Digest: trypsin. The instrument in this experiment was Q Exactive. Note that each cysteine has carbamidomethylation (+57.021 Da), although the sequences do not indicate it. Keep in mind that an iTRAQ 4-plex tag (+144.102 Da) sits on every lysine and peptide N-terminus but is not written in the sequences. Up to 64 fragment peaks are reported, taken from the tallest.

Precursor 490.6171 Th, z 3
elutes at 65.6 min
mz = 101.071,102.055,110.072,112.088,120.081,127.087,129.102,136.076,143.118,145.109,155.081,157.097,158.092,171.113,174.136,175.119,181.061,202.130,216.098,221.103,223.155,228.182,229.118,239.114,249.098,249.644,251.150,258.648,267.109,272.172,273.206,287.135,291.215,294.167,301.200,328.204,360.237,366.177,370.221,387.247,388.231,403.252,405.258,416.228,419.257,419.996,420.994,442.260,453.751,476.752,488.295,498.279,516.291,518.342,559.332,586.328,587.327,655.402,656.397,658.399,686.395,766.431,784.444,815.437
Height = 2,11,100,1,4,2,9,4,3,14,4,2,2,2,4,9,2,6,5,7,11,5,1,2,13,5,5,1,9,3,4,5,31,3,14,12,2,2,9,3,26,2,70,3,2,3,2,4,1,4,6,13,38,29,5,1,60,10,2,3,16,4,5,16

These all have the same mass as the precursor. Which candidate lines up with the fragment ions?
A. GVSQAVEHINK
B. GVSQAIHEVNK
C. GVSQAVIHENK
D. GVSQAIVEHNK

(A)

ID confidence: almost certain, 99%
Annotation: 110.072 [immonium H]; 405.258 [y2]; 587.327 [b5]; 516.291 [b4]; 291.215 [y1]; 518.342 [y3]; 388.231 [b3]; 686.395 [b6]; 815.437 [b7]; 301.200 [b2]; 145.109 [cleaved tag]; 498.279 [b4-H2O]; 249.098 [EH-H2O internal]; 328.204 [y4²⁺]; 223.155 [HI-CO internal]; 102.055 [immonium E]; 655.402 [y4]; 370.221 [b3-H2O]; 267.109 [EH internal]; 202.130 [b1]; 488.295 [a4]; 784.444 [y5]; 251.150 [HI internal]; 287.135 [SQA internal]; 559.332 [a5]; 216.098 [SQ internal]; 273.206 [a2]; 476.752 [b8²⁺]; 766.431 [y5-H2O]; 174.136 [a1]; 442.260 [y6²⁺]; 658.399 [a6]; 387.247 [y2-H2O]; 143.118 [AV-CO internal]; 239.114 [EH-CO internal]; 366.177 [VEH internal]; 101.071 [immonium Q]; 360.237 [a3]; 171.113 [AV internal]; 229.118 [VE internal]